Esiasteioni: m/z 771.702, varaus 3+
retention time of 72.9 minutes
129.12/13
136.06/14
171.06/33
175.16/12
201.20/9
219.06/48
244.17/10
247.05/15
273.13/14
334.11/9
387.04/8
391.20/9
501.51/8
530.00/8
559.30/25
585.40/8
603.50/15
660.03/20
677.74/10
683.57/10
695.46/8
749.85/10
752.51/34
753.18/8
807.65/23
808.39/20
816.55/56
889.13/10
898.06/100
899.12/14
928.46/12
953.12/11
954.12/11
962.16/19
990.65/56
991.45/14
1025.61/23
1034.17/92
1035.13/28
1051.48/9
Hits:
1. DMSGQYQNALFLGDVDERVR - 99%
Mods: none | Bond coverage: 12 of 19 | Measured neutral mass: 2312.084 Da | Residues the ladder does not order: D1-M2, L12-D16, E17-V19
Annotated peaks:
mz,ion
136.06,immonium Y
175.16,y1
219.06,a2
247.05,b2
334.11,b3
391.20,b4
530.00,y9²⁺
559.30,y4
603.50,y10²⁺
660.03,y11²⁺
695.46,y12²⁺
752.51,y13²⁺
816.55,y14²⁺
889.13,y15-H2O²⁺
898.06,y15²⁺
928.46,y8-NH3
953.12,y16-H2O²⁺
962.16,y16²⁺
990.65,y17²⁺
1034.17,y18²⁺

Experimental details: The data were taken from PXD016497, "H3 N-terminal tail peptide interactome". The sample was prepared from Xenopus laevis. Conditions of this sample: material: egg extract; extract: biotinylated H3.3 N-terminal tail peptide pull-down, streptavidin beads. Proteolysis: trypsin. Tandem mass spectra were obtained on Orbitrap Fusion by means of HCD fragmentation. Fragment tolerance: 0.5 m/z.